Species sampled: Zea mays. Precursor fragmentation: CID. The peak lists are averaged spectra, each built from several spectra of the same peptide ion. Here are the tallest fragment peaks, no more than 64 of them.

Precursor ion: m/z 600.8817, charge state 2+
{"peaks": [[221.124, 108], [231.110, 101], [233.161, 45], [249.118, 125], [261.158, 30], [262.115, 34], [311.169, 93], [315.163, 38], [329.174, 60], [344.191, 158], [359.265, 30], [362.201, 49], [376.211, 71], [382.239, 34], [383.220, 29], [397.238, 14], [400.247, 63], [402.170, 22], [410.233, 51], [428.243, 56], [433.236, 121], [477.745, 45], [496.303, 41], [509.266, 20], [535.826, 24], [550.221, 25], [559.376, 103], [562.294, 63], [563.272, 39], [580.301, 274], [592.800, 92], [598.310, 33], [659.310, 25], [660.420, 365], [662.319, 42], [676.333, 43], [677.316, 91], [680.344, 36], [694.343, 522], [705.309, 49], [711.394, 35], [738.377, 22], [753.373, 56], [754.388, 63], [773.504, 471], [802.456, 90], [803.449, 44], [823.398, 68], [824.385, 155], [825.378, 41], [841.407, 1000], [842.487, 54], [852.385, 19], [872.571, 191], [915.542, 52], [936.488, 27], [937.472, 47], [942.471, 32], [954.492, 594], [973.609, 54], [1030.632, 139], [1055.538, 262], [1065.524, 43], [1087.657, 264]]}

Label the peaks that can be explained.
359.265 y3
559.376 y5
660.420 y6
773.504 y7
872.571 y8
973.609 y9
1030.632 y10
1087.657 y11
329.174 b4
428.243 b5
842.487 b9
535.826 y11-NH3++
311.169 b4-H2O
410.233 b5-H2O
711.394 b8-H2O
400.247 a5
315.163 int GGTV

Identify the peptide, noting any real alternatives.
IGGTVITSLLVK (very strong)